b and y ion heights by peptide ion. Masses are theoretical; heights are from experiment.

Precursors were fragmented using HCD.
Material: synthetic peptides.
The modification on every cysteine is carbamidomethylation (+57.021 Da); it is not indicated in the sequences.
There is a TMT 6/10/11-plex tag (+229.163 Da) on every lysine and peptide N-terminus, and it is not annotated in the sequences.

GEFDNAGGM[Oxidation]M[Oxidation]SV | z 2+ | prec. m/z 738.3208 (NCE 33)
118.086;2 y1|205.118;12 y2|287.192;4 b1|352.154;47 y3|416.234;20 b2|499.189;12 y4|556.211;4 y5|563.303;8 b3|
613.232;7 y6|678.330;57 b4|684.269;4 y7|792.373;77 b5|863.410;76 b6|920.431;57 b7|977.453;100 b8|1124.488;36 b9|
1271.523;1 b10

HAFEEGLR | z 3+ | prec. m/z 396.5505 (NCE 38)
175.119;37 y1|184.118;31 b1 2+|219.637;6 b2 2+|288.203;3 y2|293.171;1 b3 2+|345.224;29 y3|367.229;100 b1|438.266;42 b2|
474.267;17 y4|603.310;12 y5|750.378;2 y6

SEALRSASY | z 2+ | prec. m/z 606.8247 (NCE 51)
182.081;29 y1|269.113;16 y2|317.202;24 b1|393.737;7 b5 2+|437.253;2 b6 2+|446.245;100 b2|516.288;5 b8 2+|517.282;100 b3|
583.283;3 y5|630.366;21 b4|767.405;4 y7|896.447;1 y8

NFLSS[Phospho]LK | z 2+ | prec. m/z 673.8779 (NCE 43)
344.213;87 b1|376.276;100 y1|489.360;41 y2|491.282;78 b2|604.366;43 b3|691.398;12 b4

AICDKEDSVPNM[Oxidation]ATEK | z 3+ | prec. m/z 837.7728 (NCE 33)
301.207;14 b1|376.276;23 y1|414.291;8 b2|505.318;15 y2|518.271;27 y7 2+|523.807;5 b5 2+|567.805;2 y8 2+|574.322;7 b3|
588.328;9 b6 2+|606.366;20 y3|645.842;100 b7 2+|677.403;21 y4|689.349;78 b4|738.892;88 b9 2+|787.418;5 b10 2+|824.439;5 y5|
844.440;14 b11 2+|911.985;3 y12 2+|917.958;3 b12 2+|938.481;2 y6|1004.000;1 b14 2+|1035.534;24 y7|1046.607;1 b5|1106.056;2 y15 2+|
1175.649;1 b6|1221.635;5 y9|1290.676;3 b7|1377.708;3 b8|1476.777;5 b9

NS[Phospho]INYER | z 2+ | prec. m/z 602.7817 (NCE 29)
175.119;100 y1|304.162;21 y2|344.213;30 b1|467.225;21 y3|511.211;30 b2|581.268;38 y4|694.352;59 y5|738.339;17 b4|
901.402;11 b5|1030.444;24 b6